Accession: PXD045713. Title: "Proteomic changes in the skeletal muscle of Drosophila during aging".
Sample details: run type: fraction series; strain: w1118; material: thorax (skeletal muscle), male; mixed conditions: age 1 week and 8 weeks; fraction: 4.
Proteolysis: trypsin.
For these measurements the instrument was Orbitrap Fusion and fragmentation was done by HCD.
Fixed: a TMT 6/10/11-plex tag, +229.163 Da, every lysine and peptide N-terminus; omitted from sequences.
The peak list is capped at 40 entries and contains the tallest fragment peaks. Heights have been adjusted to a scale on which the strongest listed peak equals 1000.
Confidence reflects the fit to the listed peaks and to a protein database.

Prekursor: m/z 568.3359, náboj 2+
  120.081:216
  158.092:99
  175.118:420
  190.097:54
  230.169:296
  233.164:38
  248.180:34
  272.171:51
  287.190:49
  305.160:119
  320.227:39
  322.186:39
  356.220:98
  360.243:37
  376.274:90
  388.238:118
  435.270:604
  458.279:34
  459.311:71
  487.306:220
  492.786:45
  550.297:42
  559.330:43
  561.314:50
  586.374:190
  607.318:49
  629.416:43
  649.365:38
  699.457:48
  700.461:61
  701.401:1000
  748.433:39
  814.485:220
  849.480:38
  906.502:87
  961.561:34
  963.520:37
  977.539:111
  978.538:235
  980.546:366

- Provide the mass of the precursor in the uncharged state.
  1134.657 Da, calculated as (m/z − 1.00728) × 2.

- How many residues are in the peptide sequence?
  8 residues in total.

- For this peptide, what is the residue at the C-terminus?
  Arginine, symbol R.

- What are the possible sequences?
  GTVVDLFR (confident)

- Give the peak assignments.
  701.401 b5; 435.270 y3; 175.118 y1; 230.169 whole tag; 814.485 b6; 487.306 b3; 120.081 imm(F); 586.374 b4; 305.160 y2-NH3; 388.238 b2; 158.092 y1-NH3; 459.311 a3; 287.190 b1; 559.330 p-H2O^2; 550.297 y4; 322.186 y2; 748.433 y6; 849.480 y7; 649.365 y5; 360.243 a2; 961.561 b7

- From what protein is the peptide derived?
  GH28654p (CG8654-RA, Q7K3M6), residues 296 to 303.

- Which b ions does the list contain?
  b1, b2, b3, b4, b5, b6 and b7.

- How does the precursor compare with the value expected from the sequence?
  The m/z calculates to 568.3373, so the error is -2.4 ppm.